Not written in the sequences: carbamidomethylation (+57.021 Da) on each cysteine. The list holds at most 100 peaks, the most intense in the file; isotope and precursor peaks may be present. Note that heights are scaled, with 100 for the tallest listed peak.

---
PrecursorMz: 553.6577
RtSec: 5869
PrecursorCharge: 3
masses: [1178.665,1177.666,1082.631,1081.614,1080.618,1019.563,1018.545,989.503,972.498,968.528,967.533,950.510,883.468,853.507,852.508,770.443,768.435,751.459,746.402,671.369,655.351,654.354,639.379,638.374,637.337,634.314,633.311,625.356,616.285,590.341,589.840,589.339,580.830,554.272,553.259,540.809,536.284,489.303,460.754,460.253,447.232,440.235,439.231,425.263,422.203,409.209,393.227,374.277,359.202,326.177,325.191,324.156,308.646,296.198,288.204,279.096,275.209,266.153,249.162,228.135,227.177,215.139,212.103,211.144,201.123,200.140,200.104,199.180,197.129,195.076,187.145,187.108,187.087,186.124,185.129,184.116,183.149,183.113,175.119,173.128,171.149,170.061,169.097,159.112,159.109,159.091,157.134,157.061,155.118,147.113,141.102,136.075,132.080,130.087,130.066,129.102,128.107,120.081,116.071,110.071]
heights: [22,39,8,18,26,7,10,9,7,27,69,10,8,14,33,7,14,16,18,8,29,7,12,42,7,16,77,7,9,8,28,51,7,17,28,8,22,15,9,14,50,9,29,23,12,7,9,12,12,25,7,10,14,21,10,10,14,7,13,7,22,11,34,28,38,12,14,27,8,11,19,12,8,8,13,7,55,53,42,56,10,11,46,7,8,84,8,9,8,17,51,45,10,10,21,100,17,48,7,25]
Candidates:
#1 VTLPAPLDTINVHLR	99%
Theoretical neutral mass: 1657.9515 Da | Backbone bonds with an ion: 10 of 14 | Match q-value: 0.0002 | Organism: Homo sapiens | Residues the ladder does not order: V1-T2, L3-A5, N11-V12
Fragment assignments: {"175.119": "y1", "288.204": "y2", "425.263": "y3", "638.374": "y5", "751.459": "y6", "852.508": "y7", "967.533": "y8", "1080.618": "y9", "540.809": "y9(2+)", "1177.666": "y10", "589.339": "y10(2+)", "201.123": "b2", "950.510": "y8-NH3", "580.830": "y10-NH3(2+)", "183.113": "b2-H2O", "296.198": "b3-H2O", "173.128": "a2", "266.153": "int(PAP)", "110.071": "imm. H", "184.116": "b2-H2O 13C", "589.840": "y10(2+) 13C", "590.341": "y10(2+) 13C2", "639.379": "y5 13C", "853.507": "y7 13C", "968.528": "y8 13C", "1081.614": "y9 13C", "1178.665": "y10 13C"}

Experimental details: The material is from Homo sapiens. Sample details: material: urine; method: Orbitrap Exploris 480, FAIMS 3 compensation voltages, 180 min gradient. The protein sample was treated with trypsin for digestion. Fragmentation mode: HCD.